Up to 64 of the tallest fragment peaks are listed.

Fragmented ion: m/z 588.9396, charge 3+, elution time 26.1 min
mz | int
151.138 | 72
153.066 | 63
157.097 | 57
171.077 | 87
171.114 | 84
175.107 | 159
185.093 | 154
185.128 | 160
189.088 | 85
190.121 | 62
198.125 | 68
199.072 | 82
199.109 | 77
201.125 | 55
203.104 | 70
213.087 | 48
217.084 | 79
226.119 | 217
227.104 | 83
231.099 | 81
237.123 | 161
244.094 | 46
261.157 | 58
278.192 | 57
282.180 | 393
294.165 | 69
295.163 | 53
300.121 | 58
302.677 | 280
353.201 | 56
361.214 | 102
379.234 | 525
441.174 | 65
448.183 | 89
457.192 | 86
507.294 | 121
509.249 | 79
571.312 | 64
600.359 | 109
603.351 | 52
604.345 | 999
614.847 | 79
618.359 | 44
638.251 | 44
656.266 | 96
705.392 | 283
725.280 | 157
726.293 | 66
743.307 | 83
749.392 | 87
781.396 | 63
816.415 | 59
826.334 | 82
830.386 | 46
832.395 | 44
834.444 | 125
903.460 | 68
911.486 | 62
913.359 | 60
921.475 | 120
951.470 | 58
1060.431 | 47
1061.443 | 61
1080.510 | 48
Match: TPGNGDGGSTSETPQPPR[Label:13C(6)15N(4)] (prob. 0.99)
Mods: a heavy SILAC label on R18
Chemical formula: C64[13C]6H111N19[15N]4O30
Calculated mass: 1763.7950 Da
Error: +1.1 ppm
Explained intensity: 70%
Bonds covered: 12 of 17
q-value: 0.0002
Source protein: Mortality factor 4-like protein 1 (MORF4L1, Q9UBU8)
Organism: Homo sapiens
Measured neutral mass: 1763.797 Da
Stretches of unproven order: G3-G8
Ion assignments: 171.077 (int. ST-H2O) | 171.114 (a2) | 185.128 (y1) | 189.088 (int. ST) | 190.121 (y3²⁺) | 198.125 (int. PQ-CO) | 199.072 (int. SE-H2O) | 199.109 (b2) | 203.104 (int. ET-CO) | 213.087 (int. ET-H2O) | 217.084 (int. SE) | 226.119 (int. PQ) | 231.099 (int. ET) | 282.180 (y2) | 294.165 (y5-NH3²⁺) | 302.677 (y5²⁺) | 353.201 (y6²⁺) | 379.234 (y3) | 441.174 (int. PGNGD) | 507.294 (y4) | 604.345 (y5) | 638.251 (b8-H2O) | 656.266 (b8) | 705.392 (y6) | 725.280 (b9-H2O) | 743.307 (b9) | 816.415 (y7-H2O) | 826.334 (b10-H2O) | 832.395 (y17²⁺) | 834.444 (y7) | 903.460 (y8-H2O) | 913.359 (b11-H2O) | 921.475 (y8) | 1060.431 (b12) | 1061.443 (b12 M+1)

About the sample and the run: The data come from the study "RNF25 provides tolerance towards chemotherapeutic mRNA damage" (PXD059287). Species sampled: Homo sapiens. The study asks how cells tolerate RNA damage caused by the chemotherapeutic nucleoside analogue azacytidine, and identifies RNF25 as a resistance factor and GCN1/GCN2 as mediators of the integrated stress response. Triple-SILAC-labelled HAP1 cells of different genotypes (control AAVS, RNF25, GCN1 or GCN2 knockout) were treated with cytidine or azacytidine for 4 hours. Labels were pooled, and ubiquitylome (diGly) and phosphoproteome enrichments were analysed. Conditions of this sample: strain: HAP1; material: cells; dose: 5 µM; time: 4 hours; extract: diGly (ubiquitin remnant) peptide enrichment. Protein cleavage by trypsin. MS2 spectra: HCD, acquired on Q Exactive Plus.